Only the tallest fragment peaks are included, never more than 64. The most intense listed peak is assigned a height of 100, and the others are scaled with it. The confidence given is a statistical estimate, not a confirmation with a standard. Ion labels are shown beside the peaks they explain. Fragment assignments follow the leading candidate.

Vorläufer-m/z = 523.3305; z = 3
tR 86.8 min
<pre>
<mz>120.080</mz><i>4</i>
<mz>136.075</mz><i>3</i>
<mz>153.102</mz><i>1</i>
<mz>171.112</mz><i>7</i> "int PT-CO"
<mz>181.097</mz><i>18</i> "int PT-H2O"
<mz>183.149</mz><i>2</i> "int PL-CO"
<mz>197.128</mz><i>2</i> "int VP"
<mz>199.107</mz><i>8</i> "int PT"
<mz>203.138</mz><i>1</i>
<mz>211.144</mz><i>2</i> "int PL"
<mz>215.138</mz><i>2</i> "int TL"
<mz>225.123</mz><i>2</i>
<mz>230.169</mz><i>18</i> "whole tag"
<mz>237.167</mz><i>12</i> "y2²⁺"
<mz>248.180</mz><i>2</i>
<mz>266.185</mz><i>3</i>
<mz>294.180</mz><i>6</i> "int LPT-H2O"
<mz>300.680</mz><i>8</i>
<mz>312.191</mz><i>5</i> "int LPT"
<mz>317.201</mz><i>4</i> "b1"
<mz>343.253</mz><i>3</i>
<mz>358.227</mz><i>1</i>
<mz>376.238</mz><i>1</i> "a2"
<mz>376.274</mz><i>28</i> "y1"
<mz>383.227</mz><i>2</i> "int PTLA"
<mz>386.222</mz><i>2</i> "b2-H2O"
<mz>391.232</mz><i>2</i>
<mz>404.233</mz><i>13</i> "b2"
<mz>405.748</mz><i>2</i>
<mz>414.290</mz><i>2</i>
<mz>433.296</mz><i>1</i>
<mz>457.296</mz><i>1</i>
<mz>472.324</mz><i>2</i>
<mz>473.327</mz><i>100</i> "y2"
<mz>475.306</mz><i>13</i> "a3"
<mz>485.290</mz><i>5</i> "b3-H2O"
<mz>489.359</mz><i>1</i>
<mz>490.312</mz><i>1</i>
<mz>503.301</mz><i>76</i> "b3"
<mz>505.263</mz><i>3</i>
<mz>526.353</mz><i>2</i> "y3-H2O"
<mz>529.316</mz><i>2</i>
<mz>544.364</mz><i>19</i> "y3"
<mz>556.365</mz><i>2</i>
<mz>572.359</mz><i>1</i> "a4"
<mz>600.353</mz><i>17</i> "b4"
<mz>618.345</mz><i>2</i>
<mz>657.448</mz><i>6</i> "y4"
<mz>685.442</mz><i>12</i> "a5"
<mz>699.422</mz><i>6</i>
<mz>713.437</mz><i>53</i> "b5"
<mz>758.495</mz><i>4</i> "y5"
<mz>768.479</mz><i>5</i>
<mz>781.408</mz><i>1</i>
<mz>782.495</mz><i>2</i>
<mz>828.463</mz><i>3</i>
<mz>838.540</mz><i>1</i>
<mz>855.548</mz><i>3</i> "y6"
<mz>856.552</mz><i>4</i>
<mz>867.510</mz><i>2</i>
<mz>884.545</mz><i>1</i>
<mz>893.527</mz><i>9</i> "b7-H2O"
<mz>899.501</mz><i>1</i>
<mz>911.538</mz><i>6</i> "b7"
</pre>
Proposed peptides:
- (+229.16)-SSVPLPTLAPK(+229.16) (99%)
PTMs: a TMT 6/10/11-plex tag on the N-terminus and a TMT 6/10/11-plex tag on K11
Theoretical neutral mass: 1566.9751 Da
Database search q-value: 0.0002

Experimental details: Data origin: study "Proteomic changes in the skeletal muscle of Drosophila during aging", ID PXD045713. Origin (species): Drosophila melanogaster. The sample: run type: fraction series; strain: w1118; material: thorax (skeletal muscle), male; mixed conditions: age 1 week and 8 weeks; fraction: 5. Protease for the digest: trypsin. MS instrument: Orbitrap Fusion | fragmentation: HCD.